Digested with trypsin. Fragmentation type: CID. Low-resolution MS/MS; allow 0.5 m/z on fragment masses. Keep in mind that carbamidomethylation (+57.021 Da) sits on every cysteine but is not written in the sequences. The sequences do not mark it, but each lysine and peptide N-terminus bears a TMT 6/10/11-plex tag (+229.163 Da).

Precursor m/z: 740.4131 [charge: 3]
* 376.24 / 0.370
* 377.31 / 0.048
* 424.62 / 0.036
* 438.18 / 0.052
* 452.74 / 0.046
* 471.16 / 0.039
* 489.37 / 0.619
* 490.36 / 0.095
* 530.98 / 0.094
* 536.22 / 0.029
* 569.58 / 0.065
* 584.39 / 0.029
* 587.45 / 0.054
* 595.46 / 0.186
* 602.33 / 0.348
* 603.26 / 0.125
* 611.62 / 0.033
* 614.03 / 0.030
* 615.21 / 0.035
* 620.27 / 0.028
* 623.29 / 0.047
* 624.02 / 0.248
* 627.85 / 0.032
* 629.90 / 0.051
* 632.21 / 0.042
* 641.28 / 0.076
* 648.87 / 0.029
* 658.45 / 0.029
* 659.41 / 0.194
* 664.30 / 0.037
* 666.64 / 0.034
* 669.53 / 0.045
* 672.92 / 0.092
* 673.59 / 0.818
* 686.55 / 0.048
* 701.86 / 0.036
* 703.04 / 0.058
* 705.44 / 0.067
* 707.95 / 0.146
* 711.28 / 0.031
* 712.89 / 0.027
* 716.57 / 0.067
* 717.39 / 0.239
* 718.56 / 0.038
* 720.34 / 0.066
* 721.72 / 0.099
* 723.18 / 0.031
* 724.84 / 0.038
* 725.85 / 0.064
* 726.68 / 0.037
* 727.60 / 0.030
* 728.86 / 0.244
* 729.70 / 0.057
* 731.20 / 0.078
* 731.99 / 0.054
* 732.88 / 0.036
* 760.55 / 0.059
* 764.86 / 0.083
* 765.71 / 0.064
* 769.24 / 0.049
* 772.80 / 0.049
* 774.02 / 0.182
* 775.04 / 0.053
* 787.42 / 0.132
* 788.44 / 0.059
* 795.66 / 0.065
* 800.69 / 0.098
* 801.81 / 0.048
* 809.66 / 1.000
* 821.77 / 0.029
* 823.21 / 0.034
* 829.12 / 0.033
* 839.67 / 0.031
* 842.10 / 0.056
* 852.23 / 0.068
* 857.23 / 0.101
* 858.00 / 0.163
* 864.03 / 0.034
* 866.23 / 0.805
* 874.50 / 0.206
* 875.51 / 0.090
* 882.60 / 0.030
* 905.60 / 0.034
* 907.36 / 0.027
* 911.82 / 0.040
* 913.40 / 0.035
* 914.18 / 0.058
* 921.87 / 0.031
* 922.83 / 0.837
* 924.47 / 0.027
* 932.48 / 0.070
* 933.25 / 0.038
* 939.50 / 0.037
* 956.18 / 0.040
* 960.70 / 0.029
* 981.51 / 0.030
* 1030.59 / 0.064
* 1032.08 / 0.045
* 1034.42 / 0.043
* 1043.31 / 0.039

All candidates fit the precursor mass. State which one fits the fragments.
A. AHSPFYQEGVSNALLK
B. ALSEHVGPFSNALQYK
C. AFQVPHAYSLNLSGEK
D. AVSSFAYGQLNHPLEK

Best fit: A

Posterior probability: 0.99
Annotated peaks: 376.24 = y1 | 377.31 = y1 isotope | 438.18 = b2 | 489.37 = y2 | 490.36 = y2 isotope | 530.98 = b7^2+ | 595.46 = b8^2+ | 602.33 = y3 | 603.26 = y3 isotope | 624.02 = b9^2+ | 673.59 = y4 or b10^2+ | 707.95 = b11-H2O^2+ | 764.86 = b12-H2O^2+ | 774.02 = b12^2+ | 787.42 = y5 | 788.44 = y5 isotope | 809.66 = b13^2+ | 866.23 = b14^2+ | 874.50 = y6 | 875.51 = y6 isotope | 922.83 = b15^2+ | 932.48 = b6 | 1030.59 = y8